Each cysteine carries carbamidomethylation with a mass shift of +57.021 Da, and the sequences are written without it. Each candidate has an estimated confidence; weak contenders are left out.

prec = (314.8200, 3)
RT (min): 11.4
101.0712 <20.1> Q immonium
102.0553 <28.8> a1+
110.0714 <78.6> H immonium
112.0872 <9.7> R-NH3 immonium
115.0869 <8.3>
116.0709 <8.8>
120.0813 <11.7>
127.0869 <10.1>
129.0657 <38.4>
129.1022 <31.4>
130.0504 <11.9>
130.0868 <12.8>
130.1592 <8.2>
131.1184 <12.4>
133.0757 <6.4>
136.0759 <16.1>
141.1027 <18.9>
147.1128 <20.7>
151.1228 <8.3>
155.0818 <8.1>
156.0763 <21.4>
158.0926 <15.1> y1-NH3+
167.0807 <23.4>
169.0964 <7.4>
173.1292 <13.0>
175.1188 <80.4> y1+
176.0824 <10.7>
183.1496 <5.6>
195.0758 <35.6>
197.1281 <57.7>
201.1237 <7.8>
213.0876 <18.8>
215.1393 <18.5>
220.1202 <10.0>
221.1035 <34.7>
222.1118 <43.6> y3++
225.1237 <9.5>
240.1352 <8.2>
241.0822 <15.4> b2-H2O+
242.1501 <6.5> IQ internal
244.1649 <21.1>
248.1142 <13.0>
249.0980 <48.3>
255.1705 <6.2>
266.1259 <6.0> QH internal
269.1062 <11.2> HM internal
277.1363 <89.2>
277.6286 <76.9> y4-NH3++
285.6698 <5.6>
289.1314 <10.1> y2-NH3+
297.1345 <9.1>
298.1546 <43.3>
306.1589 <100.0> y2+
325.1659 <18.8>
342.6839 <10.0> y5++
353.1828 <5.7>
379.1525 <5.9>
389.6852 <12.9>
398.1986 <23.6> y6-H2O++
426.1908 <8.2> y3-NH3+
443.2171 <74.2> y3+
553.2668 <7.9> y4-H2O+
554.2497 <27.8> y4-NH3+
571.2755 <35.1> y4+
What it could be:
* EEIQHMR - very strong, 99%
Modifications: none; Formula: C38H63N13O13S; Theoretical neutral mass: 941.4389 Da; Error: -0.8 ppm; Matched intensity: 46%; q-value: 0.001; Source protein: Pyruvate dehydrogenase E1 component subunit alpha (DASC09_014810, A0AAV5QHQ6); Residues: 307-313; Precursor neutral mass: 941.438 Da; Order taken from the database: none

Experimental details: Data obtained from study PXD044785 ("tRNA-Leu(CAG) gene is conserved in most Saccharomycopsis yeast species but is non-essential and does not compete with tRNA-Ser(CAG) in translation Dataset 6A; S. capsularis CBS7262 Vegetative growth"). In terms of species, the sample is from Saccharomycopsis capsularis. Experimental condition: strain: CBS7262; material: cells; time: vegetative growth, 3 days; medium: YPD agar. Enzyme: trypsin. Spectra were recorded on Q Exactive using HCD fragmentation.